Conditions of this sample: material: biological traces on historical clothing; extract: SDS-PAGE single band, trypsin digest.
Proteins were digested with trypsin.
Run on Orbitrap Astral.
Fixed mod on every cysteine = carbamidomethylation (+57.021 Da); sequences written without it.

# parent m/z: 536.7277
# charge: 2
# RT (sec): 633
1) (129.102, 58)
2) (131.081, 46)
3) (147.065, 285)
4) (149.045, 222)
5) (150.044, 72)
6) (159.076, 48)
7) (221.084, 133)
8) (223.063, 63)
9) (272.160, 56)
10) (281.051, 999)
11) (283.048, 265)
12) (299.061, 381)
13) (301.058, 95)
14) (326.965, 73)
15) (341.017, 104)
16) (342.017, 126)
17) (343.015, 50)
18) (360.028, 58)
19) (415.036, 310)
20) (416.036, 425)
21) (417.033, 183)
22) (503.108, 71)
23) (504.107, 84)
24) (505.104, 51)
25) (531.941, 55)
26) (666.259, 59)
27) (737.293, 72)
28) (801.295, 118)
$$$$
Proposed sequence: TGLAM(+15.99)M(+15.99)ECK
Match confidence: 90%
PTMs: oxidation on M5 and oxidation on M6
Chemical formula: C41H73N11O16S3
Matched intensity: 10%
Bonds covered: 2 of 8
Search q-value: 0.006
Precursor neutral mass: 1071.441 Da
Peak labels: y(6) at 801.295 | y(6)-CH4SO at 737.293 | y(5)-CH4SO at 666.259 | y(1)-H2O at 129.102 | b(3) at 272.160 | b(2) at 159.076 | a(2) at 131.081